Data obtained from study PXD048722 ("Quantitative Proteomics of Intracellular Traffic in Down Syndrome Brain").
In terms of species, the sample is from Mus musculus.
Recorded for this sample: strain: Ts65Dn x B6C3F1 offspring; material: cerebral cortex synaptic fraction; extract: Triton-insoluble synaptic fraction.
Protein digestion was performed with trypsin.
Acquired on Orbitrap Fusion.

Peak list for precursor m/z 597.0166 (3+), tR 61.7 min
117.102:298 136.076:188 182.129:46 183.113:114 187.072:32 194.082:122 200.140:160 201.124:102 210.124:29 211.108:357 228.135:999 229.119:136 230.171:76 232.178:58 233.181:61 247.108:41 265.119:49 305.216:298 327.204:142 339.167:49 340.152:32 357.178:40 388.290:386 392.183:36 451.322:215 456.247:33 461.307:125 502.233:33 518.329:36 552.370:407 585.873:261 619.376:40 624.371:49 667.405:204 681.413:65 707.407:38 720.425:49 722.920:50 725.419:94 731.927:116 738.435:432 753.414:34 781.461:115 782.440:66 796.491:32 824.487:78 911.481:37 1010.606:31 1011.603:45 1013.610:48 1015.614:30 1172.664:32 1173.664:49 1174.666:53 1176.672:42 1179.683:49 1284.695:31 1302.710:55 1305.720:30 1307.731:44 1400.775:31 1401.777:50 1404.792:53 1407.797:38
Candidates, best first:
1. VQVEYK[+304.2071]GETK[+304.2071] (99%)
Mods: a TMTpro tag on K6 and a TMTpro tag on K10; Formula: C68[13C]14H135N15[15N]4O24; Precursor mass error: +0.1 ppm; Share of listed intensity explained: 67%; Backbone bonds with an ion: 8 of 9; Taxon: Mus musculus; Precursor neutral mass: 1788.028 Da; Stretches of unproven order: V1-Q2
Assigned peaks:
117.102 298 ?
136.076 188 imm Y
182.129 46 ?
183.113 114 ?
187.072 32 int GE
194.082 122 ?
200.140 160 a2+
201.124 102 int VE-CO
210.124 29 b2-H2O+
211.108 357 b2-NH3+
228.135 999 b2+
229.119 136 int VE
230.171 76 ?
232.178 58 ?
233.181 61 ?
247.108 41 ?
265.119 49 ?
305.216 298 cleaved tag
327.204 142 b3+
339.167 49 int QVE-H2O
340.152 32 ?
357.178 40 int QVE
388.290 386 ?
392.183 36 int VEY
451.322 215 y1+
456.247 33 b4+
461.307 125 ?
502.233 33 ?
518.329 36 ?
552.370 407 y2+
585.873 261 y5++
619.376 40 int K[+304.2071]GE
624.371 49 ?
667.405 204 y6++
681.413 65 y3+
707.407 38 int EYK[+304.2071]-H2O
720.425 49 y4-H2O+
722.920 50 y7-H2O++
725.419 94 int EYK[+304.2071]
731.927 116 y7++
738.435 432 y4+
753.414 34 ?
781.461 115 y8++
782.440 66 int EYK[+304.2071]G
796.491 32 ?
824.487 78 int VEYK[+304.2071]
911.481 37 ?
1010.606 31 ?
1011.603 45 ?
1013.610 48 ?
1015.614 30 ?
1172.664 32 ?
1173.664 49 ?
1174.666 53 ?
1176.672 42 ?
1179.683 49 ?
1284.695 31 ?
1302.710 55 ?
1305.720 30 ?
1307.731 44 ?
1400.775 31 ?
1401.777 50 ?
1404.792 53 ?
1407.797 38 ?